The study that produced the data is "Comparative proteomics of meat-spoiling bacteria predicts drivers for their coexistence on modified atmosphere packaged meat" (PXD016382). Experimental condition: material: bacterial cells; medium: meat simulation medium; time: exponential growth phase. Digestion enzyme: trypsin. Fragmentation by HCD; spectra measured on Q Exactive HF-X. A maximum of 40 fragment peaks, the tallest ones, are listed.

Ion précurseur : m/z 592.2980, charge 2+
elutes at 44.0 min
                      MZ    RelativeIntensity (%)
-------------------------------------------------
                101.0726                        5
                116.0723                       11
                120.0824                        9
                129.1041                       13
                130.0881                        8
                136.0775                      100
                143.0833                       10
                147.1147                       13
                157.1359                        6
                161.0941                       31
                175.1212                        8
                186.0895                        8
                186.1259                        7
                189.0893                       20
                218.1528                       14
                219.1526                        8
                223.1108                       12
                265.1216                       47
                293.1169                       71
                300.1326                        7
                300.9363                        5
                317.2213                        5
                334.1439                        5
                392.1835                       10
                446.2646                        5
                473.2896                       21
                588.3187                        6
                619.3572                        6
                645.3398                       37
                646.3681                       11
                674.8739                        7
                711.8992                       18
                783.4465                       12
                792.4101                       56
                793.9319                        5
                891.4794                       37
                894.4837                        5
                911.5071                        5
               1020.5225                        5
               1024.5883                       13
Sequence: YEVFGDGQIR
Estimated confidence: secure, 99%
Monoisotopic mass: 1182.5669 Da
Precursor error: +12.2 ppm
Intensity explained: 62%
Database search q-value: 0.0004
Assignments: Imm-Y = 136.08, b2+ = 293.12, y7+ = 792.41, a2+ = 265.12, y6+ = 645.34, y8+ = 891.48, y4+ = 473.29, b3+ = 392.18, Imm-F = 120.08, int(GQ) = 186.09, y1+ = 175.12, y5+ = 588.32, Imm-Q = 101.07, y9+ = 1020.52